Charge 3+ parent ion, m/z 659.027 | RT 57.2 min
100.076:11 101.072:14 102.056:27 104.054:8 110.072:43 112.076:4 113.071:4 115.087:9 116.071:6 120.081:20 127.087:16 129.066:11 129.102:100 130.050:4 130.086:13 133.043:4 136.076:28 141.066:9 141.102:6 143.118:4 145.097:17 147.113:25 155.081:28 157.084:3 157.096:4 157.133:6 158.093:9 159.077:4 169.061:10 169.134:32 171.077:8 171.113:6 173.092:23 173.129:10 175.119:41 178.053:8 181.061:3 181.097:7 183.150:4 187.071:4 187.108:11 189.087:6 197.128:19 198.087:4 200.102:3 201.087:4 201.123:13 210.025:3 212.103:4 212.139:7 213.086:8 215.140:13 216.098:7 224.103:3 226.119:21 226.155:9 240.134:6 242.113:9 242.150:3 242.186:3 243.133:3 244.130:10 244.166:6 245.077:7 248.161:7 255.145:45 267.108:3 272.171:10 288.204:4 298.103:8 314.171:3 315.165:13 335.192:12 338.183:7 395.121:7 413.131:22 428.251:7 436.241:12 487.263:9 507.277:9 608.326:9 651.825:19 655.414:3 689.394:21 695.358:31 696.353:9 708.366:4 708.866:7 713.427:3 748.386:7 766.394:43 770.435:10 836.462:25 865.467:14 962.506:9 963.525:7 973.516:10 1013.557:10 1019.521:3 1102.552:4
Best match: ATAALKVDVSGPVASTATSTK, probability 99%
Calculated monoisotopic mass: 1974.0633 Da
Bonds covered: 16 of 20
Species: Homo sapiens
Neutral mass: 1974.059 Da
Labelled peaks: 116.071 (y2-NH3^2+) | 129.102 (y1-H2O) | 130.086 (y1-NH3) | 145.097 (a2) | 147.113 (y1) | 155.081 (b2-H2O) | 173.092 (b2) | 224.103 (int(SGP-H2O)) | 226.119 (b3-H2O) | 242.113 (int(SGP)) | 244.130 (b3) | 248.161 (y2) | 314.171 (int(VDV)) | 315.165 (b4) | 335.192 (y3) | 428.251 (b5) | 436.241 (y4) | 507.277 (y5) | 608.326 (y6) | 651.825 (y14-H2O^2+) | 655.414 (b7) | 695.358 (y7) | 748.386 (y8-H2O) | 766.394 (y8) | 770.435 (b8) | 865.467 (y9) | 962.506 (y10) | 1013.557 (b11)

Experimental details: Source organism: Homo sapiens. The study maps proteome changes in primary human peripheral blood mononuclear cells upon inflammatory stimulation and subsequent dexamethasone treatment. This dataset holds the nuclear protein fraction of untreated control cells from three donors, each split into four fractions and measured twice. Experimental condition: material: peripheral blood mononuclear cells; treatment: untreated control; extract: nuclear proteins; method: Q Exactive LC-MS/MS. Digestion of the proteins employed trypsin. Fragmentation by HCD.